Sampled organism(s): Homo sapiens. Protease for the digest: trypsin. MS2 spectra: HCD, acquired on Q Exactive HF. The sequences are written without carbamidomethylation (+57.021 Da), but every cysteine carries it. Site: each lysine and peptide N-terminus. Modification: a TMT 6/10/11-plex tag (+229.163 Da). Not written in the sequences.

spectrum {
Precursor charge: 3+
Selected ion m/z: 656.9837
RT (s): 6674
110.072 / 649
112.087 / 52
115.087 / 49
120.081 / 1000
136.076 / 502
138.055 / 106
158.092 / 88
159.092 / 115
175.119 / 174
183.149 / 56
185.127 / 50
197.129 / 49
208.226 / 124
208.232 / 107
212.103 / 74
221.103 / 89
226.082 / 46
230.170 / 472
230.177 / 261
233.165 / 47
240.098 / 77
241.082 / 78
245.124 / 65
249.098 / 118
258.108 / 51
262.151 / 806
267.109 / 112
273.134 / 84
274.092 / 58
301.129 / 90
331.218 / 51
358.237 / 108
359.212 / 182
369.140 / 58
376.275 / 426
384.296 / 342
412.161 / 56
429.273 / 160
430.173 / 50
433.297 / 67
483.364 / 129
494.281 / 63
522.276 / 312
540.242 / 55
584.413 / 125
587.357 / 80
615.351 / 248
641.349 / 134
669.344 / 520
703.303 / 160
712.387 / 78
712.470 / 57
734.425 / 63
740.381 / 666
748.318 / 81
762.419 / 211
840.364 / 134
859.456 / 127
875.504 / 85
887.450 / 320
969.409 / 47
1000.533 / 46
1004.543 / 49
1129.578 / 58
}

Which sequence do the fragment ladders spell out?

Neutral mass 1967.929 Da (precursor m/z 656.9837, 3+).

y-ion series, C-terminus onward, starting at 19.018 (water plus a proton):
y1 175.119: +156.101 = R
y2 262.151: +87.032 = S
y4 540.242: +278.091 = a gap consistent with D + Y, or F + M, or M + M(+15.99)
y5 703.303: +163.061 = Y
y6 840.364: +137.061 = H
y7 969.409: +129.045 = E
MH+ - last y ion: 999.53 = a gap (residues unknown)

The b series is read from the N-terminus and starts from a proton (1.007):
b1 359.212: +358.205 = E with the terminal +229.16
b2 522.276: +163.064 = Y
b3 669.344: +147.068 = F
b4 740.381: +71.037 = A
b5 887.450: +147.069 = F
b6 1000.533: +113.083 = L/I
b7 1129.578: +129.045 = E

Partial sequence: EYFAFLEHY{278.091}SR. Each L may be isoleucine.

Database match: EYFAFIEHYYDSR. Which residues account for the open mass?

- YD: calculated 278.090, observed 278.091
The whole peptide comes to 1967.926 Da, against 1967.929 measured.

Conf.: confident, 99%
Marked peaks: 175.119 -> y1 | 262.151 -> y2 | 540.242 -> y4 | 703.303 -> y5 | 840.364 -> y6 | 969.409 -> y7 | 359.212 -> b1 | 522.276 -> b2 | 669.344 -> b3 | 740.381 -> b4 | 887.450 -> b5 | 1000.533 -> b6 | 1129.578 -> b7 | 158.092 -> y1-NH3 | 245.124 -> y2-NH3 | 331.218 -> a1 | 494.281 -> a2 | 641.349 -> a3 | 712.387 -> a4 | 859.456 -> a5 | 249.098 -> EH-H2O internal | 267.109 -> EH internal | 273.134 -> HY-CO internal | 301.129 -> HY internal | 412.161 -> EHY-H2O internal | 430.173 -> EHY internal | 110.072 -> immonium H | 112.087 -> immonium R-NH3 | 120.081 -> immonium F | 136.076 -> immonium Y | 230.170 -> tag ion